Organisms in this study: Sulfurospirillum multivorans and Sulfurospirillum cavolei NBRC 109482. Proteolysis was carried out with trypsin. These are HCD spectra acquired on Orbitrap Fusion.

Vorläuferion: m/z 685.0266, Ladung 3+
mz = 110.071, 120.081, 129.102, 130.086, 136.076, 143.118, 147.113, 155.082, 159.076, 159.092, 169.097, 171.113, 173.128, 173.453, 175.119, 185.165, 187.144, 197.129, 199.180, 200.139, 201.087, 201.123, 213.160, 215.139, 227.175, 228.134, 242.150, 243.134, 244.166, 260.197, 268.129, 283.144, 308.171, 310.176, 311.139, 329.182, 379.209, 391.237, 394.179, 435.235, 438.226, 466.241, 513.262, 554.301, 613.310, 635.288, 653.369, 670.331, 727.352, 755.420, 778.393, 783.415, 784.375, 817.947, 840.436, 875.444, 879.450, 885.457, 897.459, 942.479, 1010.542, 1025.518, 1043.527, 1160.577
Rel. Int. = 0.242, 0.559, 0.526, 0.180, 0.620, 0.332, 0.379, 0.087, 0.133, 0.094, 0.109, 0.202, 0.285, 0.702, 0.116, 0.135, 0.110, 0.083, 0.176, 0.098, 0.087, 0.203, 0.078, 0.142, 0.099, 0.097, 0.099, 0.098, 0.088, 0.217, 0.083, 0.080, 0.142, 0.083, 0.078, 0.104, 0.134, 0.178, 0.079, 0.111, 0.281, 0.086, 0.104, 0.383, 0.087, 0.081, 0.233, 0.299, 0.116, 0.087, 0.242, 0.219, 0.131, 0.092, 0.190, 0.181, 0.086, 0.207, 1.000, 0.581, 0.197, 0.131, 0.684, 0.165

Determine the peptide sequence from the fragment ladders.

Precursor record: m/z 685.0266 | charge 3+ | neutral mass 2052.058 Da.

The y ladder begins at 19.018 (water plus a proton) and is read from the C-terminus:
y1 147.113: +128.095 = K
y2 260.197: +113.084 = L/I
y3 391.237: +131.040 = M
y4 554.301: +163.064 = Y
y5 653.369: +99.068 = V
y7 885.457: +232.088 = perhaps M + T (order unknown)
y8 942.479: +57.022 = G
y9 1043.527: +101.048 = T
Difference between MH+ and the last y ion: 1009.54 = a stretch of undetermined residues

b series | from N-terminus | start H+ (1.007):
b2 171.113: +170.106 = perhaps A + V, or G + L/I (order unknown)
b3 308.171: +137.058 = H
b4 379.209: +71.038 = A
b5 466.241: +87.032 = S
b6 613.310: +147.069 = F
b7 670.331: +57.021 = G
b8 783.415: +113.084 = L/I
b9 840.436: +57.021 = G
b10 897.459: +57.023 = G
b11 1010.542: +113.083 = L/I

Sequence with mass gaps: {170.106}HASFGLGGLTG{232.088}VYMLK. L is written for L/I.

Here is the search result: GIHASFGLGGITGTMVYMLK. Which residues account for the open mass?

GI weighs 170.106, for the gap of 170.106.
TM weighs 232.088, for the gap of 232.088.
Its calculated mass is 2052.054 Da, and the precursor gives 2052.058.

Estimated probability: 99%
Ions assigned: 110.071 Imm-H, 120.081 Imm-F, 129.102 y1-H2O, 130.086 y1-NH3, 136.076 Imm-Y, 143.118 a2, 147.113 y1, 159.076 AS internal, 171.113 b2, 187.144 IT-CO internal, 197.129 IT-H2O internal, 215.139 IT internal, 228.134 GLG internal, 260.197 y2, 308.171 b3, 329.182 GGIT internal, 379.209 b4, 391.237 y3, 394.179 MVY internal, 466.241 b5, 513.262 y9-H2O^2, 554.301 y4, 613.310 b6, 653.369 y5, 670.331 b7, 755.420 a8, 783.415 b8, 840.436 b9, 879.450 b10-H2O, 885.457 y7, 897.459 b10, 942.479 y8, 1010.542 b11, 1025.518 y9-H2O, 1043.527 y9